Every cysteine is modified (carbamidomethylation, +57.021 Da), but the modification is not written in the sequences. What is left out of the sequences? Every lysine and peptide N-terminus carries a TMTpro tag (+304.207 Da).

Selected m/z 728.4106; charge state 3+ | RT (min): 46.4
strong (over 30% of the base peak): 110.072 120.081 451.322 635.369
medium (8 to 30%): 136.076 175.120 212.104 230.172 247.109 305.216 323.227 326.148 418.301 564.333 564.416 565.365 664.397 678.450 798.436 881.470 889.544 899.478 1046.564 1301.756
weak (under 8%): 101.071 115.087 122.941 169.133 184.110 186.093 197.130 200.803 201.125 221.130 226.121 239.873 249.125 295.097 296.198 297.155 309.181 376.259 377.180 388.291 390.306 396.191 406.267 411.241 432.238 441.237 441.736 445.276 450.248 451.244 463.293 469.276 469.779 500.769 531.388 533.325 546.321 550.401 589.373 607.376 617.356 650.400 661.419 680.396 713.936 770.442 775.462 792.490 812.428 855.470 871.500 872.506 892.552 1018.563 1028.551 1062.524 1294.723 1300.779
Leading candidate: TGTAYTFFTPNNIK, probability 0.99
Mods: only the fixed ones; Chemical formula: C89[13C]14H157N19[15N]4O28; Calculated monoisotopic mass: 2182.1920 Da; Error: +8.2 ppm; Share of listed intensity explained: 58%; Neutral mass: 2182.210 Da
Fragment annotation:
120.081 → immonium F
136.076 → immonium Y
184.110 → int. PN-28
212.104 → int. PN
221.130 → int. TF-28
249.125 → int. TF
305.216 → tag ion
326.148 → int. PNN
396.191 → int. TFF
406.267 → b1
445.276 → y5^2
451.322 → y1
546.321 → b3-18
564.333 → b3
607.376 → a4
617.356 → b4-18
635.369 → b4
661.419 → y3-17
678.450 → y3
770.442 → a5
775.462 → y4-17
792.490 → y4
798.436 → b5
881.470 → b6-18
889.544 → y5
899.478 → b6
1028.551 → b7-18

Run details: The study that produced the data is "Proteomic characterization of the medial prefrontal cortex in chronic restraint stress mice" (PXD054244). The sample was sourced from Mus musculus. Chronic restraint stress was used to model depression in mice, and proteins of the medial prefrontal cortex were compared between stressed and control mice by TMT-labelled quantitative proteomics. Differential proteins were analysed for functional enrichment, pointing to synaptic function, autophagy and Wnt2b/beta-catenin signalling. Peptides were produced with trypsin as the protease. Acquisition instrument: Orbitrap Fusion Lumos.